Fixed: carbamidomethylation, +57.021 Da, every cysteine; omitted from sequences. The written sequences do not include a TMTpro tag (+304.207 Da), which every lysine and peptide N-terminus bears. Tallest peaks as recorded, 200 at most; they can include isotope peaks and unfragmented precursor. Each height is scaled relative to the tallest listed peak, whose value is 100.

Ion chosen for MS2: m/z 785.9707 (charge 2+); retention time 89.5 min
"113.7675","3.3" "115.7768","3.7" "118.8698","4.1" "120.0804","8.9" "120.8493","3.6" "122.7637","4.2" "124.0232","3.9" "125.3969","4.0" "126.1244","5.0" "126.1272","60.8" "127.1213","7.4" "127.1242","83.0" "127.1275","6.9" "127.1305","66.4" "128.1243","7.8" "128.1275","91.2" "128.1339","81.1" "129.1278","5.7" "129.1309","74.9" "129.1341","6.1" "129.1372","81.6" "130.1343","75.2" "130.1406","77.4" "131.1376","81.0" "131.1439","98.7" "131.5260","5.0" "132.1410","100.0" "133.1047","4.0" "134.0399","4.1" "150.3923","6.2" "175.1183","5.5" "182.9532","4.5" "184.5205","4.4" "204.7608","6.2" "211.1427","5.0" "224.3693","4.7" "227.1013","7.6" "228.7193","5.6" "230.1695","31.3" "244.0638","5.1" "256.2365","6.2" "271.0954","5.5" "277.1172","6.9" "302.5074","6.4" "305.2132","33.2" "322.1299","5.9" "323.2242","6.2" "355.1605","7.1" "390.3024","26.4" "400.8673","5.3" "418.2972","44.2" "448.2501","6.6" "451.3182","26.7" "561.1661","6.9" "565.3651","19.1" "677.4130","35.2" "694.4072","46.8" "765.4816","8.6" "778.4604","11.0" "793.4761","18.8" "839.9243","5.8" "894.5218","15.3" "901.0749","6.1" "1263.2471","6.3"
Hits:
1) LFEVTPEK (near certain, 99%)
Elemental formula: C61[13C]14H121N11[15N]4O20 | Precursor mass error: +0.3 ppm | Backbone bonds with an ion: 6 of 7 | Precursor neutral mass: 1569.927 Da | Residues the ladder does not order: P6-E7
Peaks accounted for:
132.1410: tag reporter
131.1439: tag reporter
128.1275: tag reporter
127.1242: tag reporter
129.1372: tag reporter
128.1339: tag reporter
131.1376: tag reporter
130.1406: tag reporter
130.1343: tag reporter
129.1309: tag reporter
127.1305: tag reporter
126.1272: tag reporter
694.4072: b3
418.2972: b1
677.4130: y3
305.2132: cleaved tag
451.3182: y1
390.3024: a1
565.3651: b2
793.4761: b4
894.5218: b5
778.4604: y4
120.0804: Imm-F
765.4816: a4
128.1243: tag reporter
227.1013: internal PE
127.1213: tag reporter
277.1172: internal FE
127.1275: tag reporter
129.1341: tag reporter
129.1278: tag reporter
126.1244: tag reporter

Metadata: The sample under study is from Mus musculus. Conditions of this sample: material: chondrocytes; extract: total protein (unenriched); fraction: 11. enzyme=trypsin. Measurements were performed with Orbitrap Fusion Lumos as the instrument.